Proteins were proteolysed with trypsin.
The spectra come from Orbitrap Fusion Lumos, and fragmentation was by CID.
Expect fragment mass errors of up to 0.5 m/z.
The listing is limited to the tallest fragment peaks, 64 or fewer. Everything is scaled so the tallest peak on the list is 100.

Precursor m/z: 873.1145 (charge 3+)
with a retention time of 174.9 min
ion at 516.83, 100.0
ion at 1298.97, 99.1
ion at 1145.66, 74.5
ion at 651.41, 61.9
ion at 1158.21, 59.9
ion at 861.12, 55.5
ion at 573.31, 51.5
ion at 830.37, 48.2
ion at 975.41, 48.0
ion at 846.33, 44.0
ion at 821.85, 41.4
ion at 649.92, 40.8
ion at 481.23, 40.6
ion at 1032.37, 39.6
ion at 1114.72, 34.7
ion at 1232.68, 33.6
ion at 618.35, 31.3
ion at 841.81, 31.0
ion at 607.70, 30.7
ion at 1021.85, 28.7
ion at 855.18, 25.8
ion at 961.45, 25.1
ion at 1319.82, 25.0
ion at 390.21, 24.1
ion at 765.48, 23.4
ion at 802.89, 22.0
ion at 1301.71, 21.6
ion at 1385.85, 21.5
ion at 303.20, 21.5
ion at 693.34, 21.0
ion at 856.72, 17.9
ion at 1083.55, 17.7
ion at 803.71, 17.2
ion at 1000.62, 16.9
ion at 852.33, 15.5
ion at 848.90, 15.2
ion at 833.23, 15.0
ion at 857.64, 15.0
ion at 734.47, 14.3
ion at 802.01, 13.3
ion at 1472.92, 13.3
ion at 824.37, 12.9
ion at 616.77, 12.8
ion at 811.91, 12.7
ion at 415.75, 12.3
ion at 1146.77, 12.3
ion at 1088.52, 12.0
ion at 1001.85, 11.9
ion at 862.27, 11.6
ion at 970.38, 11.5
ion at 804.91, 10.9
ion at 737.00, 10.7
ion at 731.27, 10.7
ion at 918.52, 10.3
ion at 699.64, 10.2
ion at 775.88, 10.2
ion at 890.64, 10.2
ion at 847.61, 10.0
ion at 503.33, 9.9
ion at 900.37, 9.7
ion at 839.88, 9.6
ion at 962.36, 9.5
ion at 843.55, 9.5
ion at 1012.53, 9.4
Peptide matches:
1) [+229.1629]-AEEAAEMAISSPLLEDIDLSGAR (high)
Calculated monoisotopic mass: 2616.3156 Da
Mass error: +2.3 ppm
Intensity explained: 51%
Bond coverage: 14 of 22
Fragment annotation: 303.20 = y3, 390.21 = y4, 503.33 = y5, 618.35 = y6, 649.92 = y12^2, 651.41 = b11-18^2, 693.34 = y13^2, 731.27 = y7, 737.00 = y14^2, 765.48 = b13^2, 821.85 = b14^2, 830.37 = b6, 846.33 = y8, 961.45 = b7, 962.36 = b7+i, 975.41 = y9, 1000.62 = b17^2, 1032.37 = b8, 1088.52 = y10, 1114.72 = b19^2, 1145.66 = b9, 1146.77 = b9+i, 1158.21 = b20^2, 1232.68 = b10, 1301.71 = b11-18, 1319.82 = b11, 1385.85 = y13, 1472.92 = y14